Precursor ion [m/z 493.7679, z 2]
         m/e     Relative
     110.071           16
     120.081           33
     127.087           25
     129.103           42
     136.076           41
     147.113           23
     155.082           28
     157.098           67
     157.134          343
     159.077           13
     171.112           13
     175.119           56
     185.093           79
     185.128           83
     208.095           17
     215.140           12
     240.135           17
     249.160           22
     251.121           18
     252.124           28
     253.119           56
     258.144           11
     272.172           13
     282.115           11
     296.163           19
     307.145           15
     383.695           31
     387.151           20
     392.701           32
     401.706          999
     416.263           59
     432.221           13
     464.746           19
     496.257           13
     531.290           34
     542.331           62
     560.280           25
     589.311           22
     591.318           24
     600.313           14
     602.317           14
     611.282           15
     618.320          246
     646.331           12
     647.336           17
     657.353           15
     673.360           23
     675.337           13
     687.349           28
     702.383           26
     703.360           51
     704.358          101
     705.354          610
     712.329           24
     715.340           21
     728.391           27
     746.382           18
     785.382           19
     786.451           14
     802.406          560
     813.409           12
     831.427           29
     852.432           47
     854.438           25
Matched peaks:
y7²⁺: 401.706
y6: 705.354
y7: 802.406
a2: 157.134
y5: 618.320
b2: 185.128
internal PS: 185.093
internal PS-CO: 157.098
y3: 416.263
y1: 175.119
y4: 531.290
y7-H2O²⁺: 392.701
y6-H2O: 687.349
internal PSSD: 387.151
y7-NH3: 785.382
y5-H2O: 600.313
What it could be:
- AIPSSDQIR (confidence 99%)
PTMs: none | Molecular formula: C41H71N13O15 | Backbone bonds with an ion: 6 of 8 | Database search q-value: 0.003 | Protein: Protein ERGIC-53 (LMAN1, P49257) | Position in protein: 73-81 | Precursor neutral mass: 985.521 Da | Peptide ends: one end was not made by the enzyme | Residues whose order the peaks leave open: A1-I2, Q7-I8

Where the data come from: The biological material was derived from Homo sapiens. Sample details: material: colon biopsy tissue; clinical group: severe ulcerative colitis; treatment: none (no infliximab history). The sample was digested using trypsin. Fragment spectra were generated by HCD and measured on Orbitrap Exploris 480.